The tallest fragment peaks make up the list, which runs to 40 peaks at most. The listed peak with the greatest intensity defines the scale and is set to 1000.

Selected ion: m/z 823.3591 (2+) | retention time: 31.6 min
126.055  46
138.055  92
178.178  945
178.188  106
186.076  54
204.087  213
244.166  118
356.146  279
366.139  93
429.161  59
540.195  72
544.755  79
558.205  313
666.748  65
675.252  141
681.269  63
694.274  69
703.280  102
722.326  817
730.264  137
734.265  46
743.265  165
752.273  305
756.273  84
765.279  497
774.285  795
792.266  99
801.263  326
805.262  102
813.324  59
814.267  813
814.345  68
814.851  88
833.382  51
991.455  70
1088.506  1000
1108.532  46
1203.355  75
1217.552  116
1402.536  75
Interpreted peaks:
244.166 → y2
356.146 → internal PEE
429.161 → b4
540.195 → b5-H2O
544.755 → y10^2
558.205 → b5
722.326 → y13^2
813.324 → b8
814.345 → precursor-H2O^2
814.851 → precursor-NH3^2
833.382 → y7
991.455 → y9
1088.506 → y10
1217.552 → y11
1402.536 → b13
Possible sequences:
* DSPEEPSAENQAM[+15.9949]PK | 90%
Modifications: oxidation on M13
Elemental formula: C66H104N18O29S
Calculated monoisotopic mass: 1644.6937 Da
Precursor error: +6.0 ppm
Explained intensity: 37%
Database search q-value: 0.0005
Protein match: Neurabin-1 (Ppp1r9a, H3BJD6)
Precursor neutral mass: 1644.704 Da

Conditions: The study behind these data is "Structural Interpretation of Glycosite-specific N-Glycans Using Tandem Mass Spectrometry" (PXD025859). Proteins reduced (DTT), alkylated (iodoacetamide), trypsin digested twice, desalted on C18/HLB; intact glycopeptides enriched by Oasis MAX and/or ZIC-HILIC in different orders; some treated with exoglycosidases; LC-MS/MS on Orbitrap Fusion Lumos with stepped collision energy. Recorded for this sample: organism: Mus musculus; material: brain; treatment: fucosidase. Proteolysis was carried out with trypsin. Mass spectrometer: Orbitrap Fusion Lumos. Fragmentation method: HCD.